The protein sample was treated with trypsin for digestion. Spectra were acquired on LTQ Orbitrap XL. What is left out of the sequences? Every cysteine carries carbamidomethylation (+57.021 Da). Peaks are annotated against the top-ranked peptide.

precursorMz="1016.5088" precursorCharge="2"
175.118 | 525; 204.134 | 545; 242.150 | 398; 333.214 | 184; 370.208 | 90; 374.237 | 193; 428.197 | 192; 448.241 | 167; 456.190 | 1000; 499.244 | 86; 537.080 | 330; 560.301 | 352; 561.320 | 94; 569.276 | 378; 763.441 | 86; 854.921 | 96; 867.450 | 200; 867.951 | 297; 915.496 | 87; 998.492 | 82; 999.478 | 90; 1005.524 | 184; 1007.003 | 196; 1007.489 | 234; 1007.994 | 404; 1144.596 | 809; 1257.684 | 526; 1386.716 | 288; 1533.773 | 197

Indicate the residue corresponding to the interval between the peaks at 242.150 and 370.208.
Between the peaks lies a gap of 128.058, matching glutamine (Q), for which the residue mass is 128.059.

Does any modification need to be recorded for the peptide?
No modification to report.

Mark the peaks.
y2 +GK 204.134
y4 +AV 374.237
y6 +AD 560.301
y9 +QQV 915.496
y11 +TQ 1144.596
y12 +L 1257.684
y13 +E 1386.716
y14 +F 1533.773
b2 +LQ 242.150
b3 +Q 370.208
b4 +E 499.244
p-17^2 1007.994

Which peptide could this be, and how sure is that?
LQQEFELTQQQVADAVGK (90%)

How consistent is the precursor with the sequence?
Theoretical m/z = 1016.5209, thus error = -11.9 ppm.

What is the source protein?
Probable chromosome-partitioning protein ParB (parB, P0A151), residues 144 to 161.